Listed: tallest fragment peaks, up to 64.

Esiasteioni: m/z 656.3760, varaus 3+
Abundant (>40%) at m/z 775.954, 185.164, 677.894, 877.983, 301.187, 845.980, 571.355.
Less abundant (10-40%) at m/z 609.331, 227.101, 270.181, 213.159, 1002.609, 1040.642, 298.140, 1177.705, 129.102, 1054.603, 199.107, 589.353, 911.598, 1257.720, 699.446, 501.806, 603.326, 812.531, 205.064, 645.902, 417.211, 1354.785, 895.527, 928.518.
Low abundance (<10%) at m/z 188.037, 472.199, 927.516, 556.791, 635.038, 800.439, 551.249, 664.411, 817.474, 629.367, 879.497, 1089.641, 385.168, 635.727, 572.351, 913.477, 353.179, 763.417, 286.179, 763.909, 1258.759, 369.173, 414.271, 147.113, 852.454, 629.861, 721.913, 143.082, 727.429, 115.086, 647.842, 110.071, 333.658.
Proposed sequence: LVGM(ox)PYLHEVLKPVISR, 99%
Modifications: oxidation on M4; Formula: C91H151N23O23S; Monoisotopic mass: 1966.1074 Da; Precursor error: -0.6 ppm; Bonds covered: 12 of 16; Protein match: RasGAP-activating-like protein 1 (RASAL1, O95294); Position in protein: 357-373; Order taken from the database: P13-R17
Marked peaks: 110.071 (imm(H)), 185.164 (a2), 205.064 (internal GM(ox)), 213.159 (b2), 270.181 (b3), 286.179 (y5(2+)), 417.211 (b4), 571.355 (y5), 589.353 (y10(2+)), 635.038 (precursor-CH4SO(3+)), 645.902 (y11(2+)), 699.446 (y6), 727.429 (y12(2+)), 775.954 (y13(2+)), 812.531 (y7), 845.980 (y15-CH4SO(2+)), 877.983 (y15(2+)), 911.598 (y8), 927.516 (y16(2+)), 1040.642 (y9), 1177.705 (y10)

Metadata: Sample origin: Homo sapiens. The enzyme used for digestion was trypsin. MS/MS fragmentation: HCD.